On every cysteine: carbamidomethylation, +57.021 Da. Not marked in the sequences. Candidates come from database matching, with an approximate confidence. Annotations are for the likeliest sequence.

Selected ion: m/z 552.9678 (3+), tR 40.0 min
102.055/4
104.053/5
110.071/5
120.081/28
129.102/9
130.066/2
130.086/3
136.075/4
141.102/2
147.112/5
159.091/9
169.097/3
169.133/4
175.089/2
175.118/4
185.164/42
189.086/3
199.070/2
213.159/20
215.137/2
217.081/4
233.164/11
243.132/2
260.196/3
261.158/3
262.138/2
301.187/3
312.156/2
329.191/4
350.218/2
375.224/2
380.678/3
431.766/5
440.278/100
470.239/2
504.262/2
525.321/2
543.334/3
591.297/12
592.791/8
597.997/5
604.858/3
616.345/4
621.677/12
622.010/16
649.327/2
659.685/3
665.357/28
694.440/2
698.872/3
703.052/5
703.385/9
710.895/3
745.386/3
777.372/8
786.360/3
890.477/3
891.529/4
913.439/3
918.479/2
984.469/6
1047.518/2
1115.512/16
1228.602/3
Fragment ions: [(102.055, "immonium E"), (110.071, "immonium H"), (120.081, "immonium F"), (129.102, "y_1-H2O"), (130.086, "y_1-NH3"), (147.112, "y_1"), (233.164, "a_2"), (260.196, "y_2"), (261.158, "b_2"), (592.791, "y_10++"), (649.327, "y_11++"), (698.872, "y_12++"), (918.479, "y_8"), (1047.518, "y_9")]
Possible sequences:
* FLVIHEGETLEEIK (high)
Modifications: none | Elemental formula: C76H121N17O24 | Error: +2.7 ppm | Intensity explained: 18% | Bonds covered: 7 of 13 | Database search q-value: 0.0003 | Peptide ends: one end was not made by the enzyme

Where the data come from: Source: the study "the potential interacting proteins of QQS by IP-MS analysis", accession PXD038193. Species of origin: Arabidopsis thaliana. Experimental condition: material: anthers; time: flower stage 12-15; genotype: wild type; extract: anti-FLAG immunoprecipitation. Protease for the digest: trypsin. The instrument in this experiment was LTQ; ions were fragmented by HCD.